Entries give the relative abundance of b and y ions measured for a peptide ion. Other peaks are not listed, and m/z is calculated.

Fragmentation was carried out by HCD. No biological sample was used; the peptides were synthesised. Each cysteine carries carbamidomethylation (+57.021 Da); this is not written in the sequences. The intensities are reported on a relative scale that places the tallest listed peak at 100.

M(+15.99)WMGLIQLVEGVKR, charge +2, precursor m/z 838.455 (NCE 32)
175.119	27	y1+
303.214	10	y2+
334.122	61	b2+
459.304	20	y4+
465.162	43	b3+
522.184	18	b4+
588.346	20	y5+
635.268	16	b5+
671.897	10	y12++
687.415	27	y6+
748.352	10	b6+
800.499	35	y7+
928.557	82	y8+
1041.641	80	y9+
1154.726	18	y10+
1211.747	100	y11+
1342.787	59	y12+

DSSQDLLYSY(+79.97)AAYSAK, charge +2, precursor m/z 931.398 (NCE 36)
147.113	44	y1+
203.066	26	b2+
218.150	24	y2+
305.182	64	y3+
418.157	14	b4+
468.245	73	y4+
533.184	28	b5+
539.282	41	y5+
610.320	31	y6+
940.381	63	y8+
1103.444	100	y9+
1216.529	37	y10+
1329.613	8	y11+
1444.640	10	y12+

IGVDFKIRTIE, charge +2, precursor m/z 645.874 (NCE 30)
148.060	22	y1+
171.113	28	b2+
261.145	8	y2+
270.181	14	b3+
380.240	6	y6++
385.208	31	b4+
453.774	25	y7++
465.282	8	b8++
511.287	33	y8++
515.806	22	b9++
518.293	28	y4+
532.277	8	b5+
560.822	39	y9++
572.348	33	b10++
589.332	100	y10++
631.377	47	y5+
660.372	8	b6+
759.472	44	y6+
773.456	6	b7+
906.541	47	y7+
929.557	6	b8+
1021.568	50	y8+
1030.604	6	b9+
1120.636	6	y9+
1177.658	14	y10+

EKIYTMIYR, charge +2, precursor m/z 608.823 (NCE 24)
175.119	6	y1+
258.145	17	b2+
338.182	8	y2+
371.229	42	b3+
451.266	8	y3+
534.292	8	b4+
544.302	17	y8++
582.307	17	y4+
683.354	39	y5+
846.418	100	y6+
959.502	92	y7+

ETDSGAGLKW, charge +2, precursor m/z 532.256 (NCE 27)
205.097	68	y1+
231.098	21	b2+
333.192	100	y2+
346.124	4	b3+
359.698	7	y7++
417.211	4	y8++
433.157	3	b4+
446.276	11	y3+
467.735	5	y9++
490.178	2	b5+
503.298	84	y4+
561.215	3	b6+
574.335	37	y5+
618.237	4	b7+
631.356	81	y6+
718.388	47	y7+
731.321	8	b8+
833.415	65	y8+
859.416	3	b9+
934.463	8	y9+

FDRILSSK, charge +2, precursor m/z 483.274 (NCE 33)
147.113	100	y1+
234.145	44	y2+
263.103	8	b2+
321.177	28	y3+
352.227	18	y6++
419.204	27	b3+
532.288	15	b4+
645.372	40	b5+
732.404	41	b6+
818.473	16	y7+
819.436	36	b7+

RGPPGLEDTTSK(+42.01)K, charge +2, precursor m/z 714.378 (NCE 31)
147.113	74	y1+
214.130	6	b2+
317.218	71	y2+
404.250	47	y3+
505.298	10	y4+
578.341	7	b6+
606.346	58	y5+
707.383	25	b7+
721.373	17	y6+
822.410	100	b8+
923.458	22	b9+
1024.506	51	b10+
1111.538	68	b11+
1214.626	8	y11+
1271.648	6	y12+
1281.643	99	b12+

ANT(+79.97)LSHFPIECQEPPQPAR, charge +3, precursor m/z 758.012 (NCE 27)
175.119	3	y1+
186.087	2	b2+
284.664	4	y5++
333.190	51	y6++
343.209	17	y3+
367.101	3	b3+
471.267	1	y4+
474.702	2	b8++
531.244	2	b9++
541.756	4	y9++
568.320	14	y5+
595.766	5	b10++
606.277	1	y10++
665.373	100	y6+
675.781	4	b11++
704.276	3	b6+
711.346	4	y12++
739.810	6	b12++
784.880	1	y13++
794.416	16	y7+
804.332	11	b13++
851.345	10	b7+
896.925	3	y15++
922.474	8	y8+
953.467	2	y16++
965.414	2	b16++
1061.482	10	b9+
1082.505	5	y9+
1190.524	10	b10+
1211.547	2	y10+
1324.631	1	y11+
1350.555	3	b11+
1607.656	5	b13+

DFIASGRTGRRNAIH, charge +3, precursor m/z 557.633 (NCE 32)
156.077	100	y1+
263.103	45	b2+
269.161	2	y2+
340.198	2	y3+
376.187	7	b3+
462.760	2	y8++
531.278	2	b10++
569.321	5	y10++
609.329	5	b11++
612.837	12	y11++
648.356	58	y12++
666.350	2	b12++
701.869	7	b13++
704.898	40	y13++
758.411	12	b14++

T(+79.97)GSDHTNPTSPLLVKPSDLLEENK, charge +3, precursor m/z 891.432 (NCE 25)
147.113	5	y1+
261.156	15	y2+
390.198	8	y3+
519.241	4	y4+
578.161	6	b5+
586.812	13	y10++
632.325	4	y5+
644.764	10	b12++
701.306	19	b13++
745.409	33	y6+
750.840	6	b14++
793.251	8	b7+
797.956	19	y14++
841.472	8	y15++
863.414	5	b16++
940.522	24	y17++
964.443	8	b18++
997.544	19	y18++
1044.521	100	y9+
1048.068	21	y19++
1078.384	7	b10+
1116.597	6	y20++
1172.616	21	y10+
1271.684	9	y11+
1500.673	6	b14+

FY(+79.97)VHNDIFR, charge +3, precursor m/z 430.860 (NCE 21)
175.119	5	y1+
314.120	21	b4++
322.187	21	y2+
332.674	5	y5++
371.141	19	b5++
391.105	15	b2+
401.204	17	y6++
428.655	36	b6++
435.271	22	y3+
450.738	62	y7++
485.197	3	b7++
490.174	4	b3+
550.298	23	y4+
572.253	100	y8++
627.233	16	b4+
664.341	26	y5+
801.400	1	y6+
856.303	1	b6+

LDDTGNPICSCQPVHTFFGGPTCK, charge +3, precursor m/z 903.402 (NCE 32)
147.113	4	y1+
229.118	21	b2+
307.143	27	y2+
344.145	25	b3+
408.191	5	y3+
445.193	12	b4+
457.215	2	y8++
502.214	11	b5+
505.244	21	y4+
562.265	20	y5+
576.269	11	y10++
616.257	23	b6+
619.287	40	y6+
674.329	14	y12++
713.310	4	b7+
738.359	2	y13++
766.355	27	y7+
818.374	7	y14++
826.394	4	b8+
861.890	20	y15++
913.424	22	y8+
941.905	55	y16++
998.447	14	y17++
1014.471	32	y9+
1045.459	1	b18++
1046.974	100	y18++
1103.995	7	y19++
1132.506	9	y20++
1151.530	31	y10+
1183.030	5	y21++
1201.531	3	b22++
1240.543	2	y22++
1250.599	5	y11+
1298.057	2	y23++
1347.651	47	y12+
1475.710	7	y13+
1635.741	4	y14+
1722.773	6	y15+
1882.803	5	y16+

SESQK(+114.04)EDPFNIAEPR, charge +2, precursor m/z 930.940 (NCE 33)
175.119	9	y1+
217.082	9	b2+
272.172	43	y2+
304.114	4	b3+
401.214	8	y3+
432.173	3	b4+
472.251	20	y4+
585.336	9	y5+
674.310	7	b5+
699.378	9	y6+
715.357	5	y11++
779.386	2	y12++
803.353	2	b6+
846.447	5	y7+
918.380	6	b7+
943.500	100	y8+
1058.526	27	y9+
1187.569	52	y10+
1429.707	16	y11+

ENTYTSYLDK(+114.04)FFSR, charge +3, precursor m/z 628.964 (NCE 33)
175.119	14	y1+
244.093	15	b2+
262.151	33	y2+
278.648	2	y4++
345.140	6	b3+
399.716	17	y5++
409.219	56	y3+
457.230	15	y6++
513.772	22	y7++
556.288	100	y4+
595.304	25	y8++
638.820	16	y9++
689.344	26	y10++
696.284	1	b6+
770.875	8	y11++
798.426	42	y5+
821.399	3	y12++
913.453	96	y6+
1026.537	58	y7+
1189.600	19	y8+
1276.632	20	y9+
1377.680	12	y10+